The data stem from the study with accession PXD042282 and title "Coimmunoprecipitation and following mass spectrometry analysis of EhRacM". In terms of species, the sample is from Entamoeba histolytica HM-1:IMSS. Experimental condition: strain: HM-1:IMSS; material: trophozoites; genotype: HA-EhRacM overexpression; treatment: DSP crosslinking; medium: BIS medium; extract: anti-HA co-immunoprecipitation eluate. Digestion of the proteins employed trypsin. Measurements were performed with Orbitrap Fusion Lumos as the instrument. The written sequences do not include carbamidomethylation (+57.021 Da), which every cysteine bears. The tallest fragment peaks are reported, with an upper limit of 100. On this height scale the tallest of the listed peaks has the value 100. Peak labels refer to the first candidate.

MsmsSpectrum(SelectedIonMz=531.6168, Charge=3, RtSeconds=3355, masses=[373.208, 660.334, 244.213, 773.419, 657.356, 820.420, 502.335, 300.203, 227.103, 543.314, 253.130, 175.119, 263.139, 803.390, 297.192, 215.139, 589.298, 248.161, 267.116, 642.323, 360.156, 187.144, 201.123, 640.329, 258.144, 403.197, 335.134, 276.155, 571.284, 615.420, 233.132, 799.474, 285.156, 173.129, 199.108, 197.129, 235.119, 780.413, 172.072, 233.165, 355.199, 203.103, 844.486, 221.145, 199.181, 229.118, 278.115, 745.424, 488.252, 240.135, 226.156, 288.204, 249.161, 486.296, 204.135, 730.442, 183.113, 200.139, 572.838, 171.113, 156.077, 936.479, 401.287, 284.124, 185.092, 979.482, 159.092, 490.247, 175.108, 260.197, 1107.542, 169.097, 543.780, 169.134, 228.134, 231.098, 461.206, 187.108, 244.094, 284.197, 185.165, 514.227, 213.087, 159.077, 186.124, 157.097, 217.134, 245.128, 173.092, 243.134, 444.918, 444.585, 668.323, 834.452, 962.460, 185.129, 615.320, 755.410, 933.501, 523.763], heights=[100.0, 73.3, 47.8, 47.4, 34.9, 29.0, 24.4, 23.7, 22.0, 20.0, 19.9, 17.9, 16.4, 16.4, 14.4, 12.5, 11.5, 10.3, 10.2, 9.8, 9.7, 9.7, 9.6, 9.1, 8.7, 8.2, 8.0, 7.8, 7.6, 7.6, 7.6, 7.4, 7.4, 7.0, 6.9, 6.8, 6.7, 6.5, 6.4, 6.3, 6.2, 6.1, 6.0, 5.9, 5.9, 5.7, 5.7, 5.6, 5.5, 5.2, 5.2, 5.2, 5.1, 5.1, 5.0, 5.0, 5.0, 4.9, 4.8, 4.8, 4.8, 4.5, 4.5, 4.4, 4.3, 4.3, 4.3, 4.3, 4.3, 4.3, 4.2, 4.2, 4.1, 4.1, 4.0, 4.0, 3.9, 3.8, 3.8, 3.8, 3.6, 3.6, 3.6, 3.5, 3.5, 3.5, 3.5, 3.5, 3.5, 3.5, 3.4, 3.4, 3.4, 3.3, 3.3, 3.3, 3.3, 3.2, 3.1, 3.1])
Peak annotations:
276.16 y2
373.21 y3
187.11 y3++
486.30 y4
543.31 y5
657.36 y6
820.42 y7
933.50 y8
226.16 b2
488.25 b4
589.30 b5
660.33 b6
773.42 b7
936.48 b8
1107.54 b10
258.14 y2-H2O
355.20 y3-H2O
640.33 y6-NH3
803.39 y7-NH3
571.28 b5-H2O
642.32 b6-H2O
755.41 b7-H2O
745.42 a7
171.11 GL internal
172.07 NG internal
173.09 TA internal
185.13 AI internal
199.11 PE-CO internal
217.13 PF-CO internal
227.10 PE internal
245.13 PF internal
278.12 YN internal
285.16 NGL internal
335.13 YNG internal
360.16 PFD internal
461.21 PFDT internal
Candidate peptides:
* KPFDTAIYNGLPEK: almost certain, 99%
Mods: none | Intensity explained: 52% | Bond coverage: 10 of 13 | Protein's organism: Entamoeba histolytica | Observed mass: 1591.829 Da | Residues the ladder does not order: K1-P2, F3-D4, E13-K14